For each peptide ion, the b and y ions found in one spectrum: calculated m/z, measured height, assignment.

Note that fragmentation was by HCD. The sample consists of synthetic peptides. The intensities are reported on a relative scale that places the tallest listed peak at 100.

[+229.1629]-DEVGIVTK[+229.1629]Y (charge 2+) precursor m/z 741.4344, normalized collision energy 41
345.197 58 b1
474.240 83 b2
539.339 21 y2
573.308 31 b3
630.330 100 b4
640.387 27 y3
650.897 2 b8++
739.455 16 y4
743.414 46 b5
842.482 20 b6
852.539 3 y5
909.561 11 y6
943.530 5 b7
1008.629 4 y7
1137.672 3 y8

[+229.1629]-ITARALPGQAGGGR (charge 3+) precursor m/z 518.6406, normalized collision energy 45
175.119 31 y1
232.140 3 y2
273.143 2 y6++
289.162 4 y3
336.224 37 b4++
343.254 27 b1
346.183 17 y4
350.180 5 y8++
371.742 6 b5++
417.220 20 y5
428.284 12 b6++
444.302 27 b2
476.811 2 b7++
505.321 18 b8++
515.339 21 b3
520.291 2 y11++
545.279 8 y6
569.351 17 b9++
602.300 39 y7
604.869 3 b10++
606.334 6 y13++
633.380 5 b11++
661.891 3 b12++
671.440 6 b4
690.401 4 b13++
699.353 100 y8
812.437 14 y9
883.474 22 y10

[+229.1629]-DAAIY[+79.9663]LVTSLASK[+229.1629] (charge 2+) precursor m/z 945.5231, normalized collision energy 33
345.197 69 b1
376.276 73 y1
416.234 58 b2
463.308 50 y2
487.271 100 b3
534.345 58 y3
600.355 67 b4
647.429 38 y4
734.461 53 y5
835.509 57 y6
843.385 55 b5
934.577 36 y7
956.469 55 b6
1047.661 31 y8
1055.538 39 b7
1290.691 34 y9
1403.775 24 y10
1427.739 20 b11
1545.849 21 y12